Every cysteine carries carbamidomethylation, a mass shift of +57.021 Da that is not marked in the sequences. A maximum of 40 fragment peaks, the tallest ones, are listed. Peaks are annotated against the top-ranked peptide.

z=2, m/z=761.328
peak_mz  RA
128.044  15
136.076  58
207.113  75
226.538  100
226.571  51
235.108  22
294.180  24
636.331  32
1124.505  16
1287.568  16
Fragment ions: 294.18: y2 +FK; 636.33: y6; 1124.51: y11; 1287.57: y12 +Y; 235.11: b2 +SF; 207.11: a2; 136.08: imm Y
Best match: SFYDSNGDGIGDFK, probability 0.90
Formula: C67H92N16O25
From protein: Alpha-amylase (Ferpe_1457, H9UDD3)
Protein's organism: Fervidobacterium pennivorans
Neutral mass: 1520.641 Da
Order not shown by the fragments: S1-F2, D4-D8, G9-D12, F13-K14

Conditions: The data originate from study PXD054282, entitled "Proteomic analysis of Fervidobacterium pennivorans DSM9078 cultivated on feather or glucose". The sample was sourced from Fervidobacterium pennivorans DSM 9078. Experimental condition: strain: DSM 9078; genome: CP003260. The peptides result from digestion with trypsin. Which instrument? Orbitrap Exploris 480.